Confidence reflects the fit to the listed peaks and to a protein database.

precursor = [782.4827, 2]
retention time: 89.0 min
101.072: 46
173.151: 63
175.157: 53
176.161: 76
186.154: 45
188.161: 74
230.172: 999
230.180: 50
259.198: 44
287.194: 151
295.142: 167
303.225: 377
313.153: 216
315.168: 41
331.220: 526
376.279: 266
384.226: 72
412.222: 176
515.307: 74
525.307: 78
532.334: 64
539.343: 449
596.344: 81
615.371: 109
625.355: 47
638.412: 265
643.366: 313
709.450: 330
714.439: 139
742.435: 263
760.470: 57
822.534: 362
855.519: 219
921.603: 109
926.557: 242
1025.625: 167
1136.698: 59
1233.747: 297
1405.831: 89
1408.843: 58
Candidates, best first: {"[TMT6plex]-TPSQVLAVYK[TMT6plex]": "almost certain, 99%"}
Theoretical neutral mass: 1562.9438 Da | Share of listed intensity explained: 88% | Precursor neutral mass: 1562.951 Da | Cleavage: one end was not made by the enzyme | Residues whose order the peaks leave open: none
Ions assigned: imm. Q = 101.07; whole tag = 230.17; int PSQ-H2O = 295.14; a(1) = 303.23; int PSQ = 313.15; int SQV = 315.17; b(1) = 331.22; y(1) = 376.28; int PSQV = 412.22; b(3) = 515.31; int PSQVL = 525.31; y(2) = 539.34; int PSQVLA = 596.34; a(4) = 615.37; b(4)-H2O = 625.36; y(3) = 638.41; b(4) = 643.37; y(4) = 709.45; a(5) = 714.44; b(5) = 742.44; y(5) = 822.53; b(6) = 855.52; y(6) = 921.60; b(7) = 926.56; b(8) = 1025.63; y(8) = 1136.70; y(9) = 1233.75

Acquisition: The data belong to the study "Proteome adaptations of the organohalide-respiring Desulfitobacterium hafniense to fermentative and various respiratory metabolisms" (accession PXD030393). Species: Desulfitobacterium hafniense DCB-2. Experimental condition: strain: DCB-2; material: cells; extract: OFF-Gel peptide fraction; fraction: 12. Protease used: trypsin. Fragmentation by HCD; spectra measured on Orbitrap Fusion Lumos.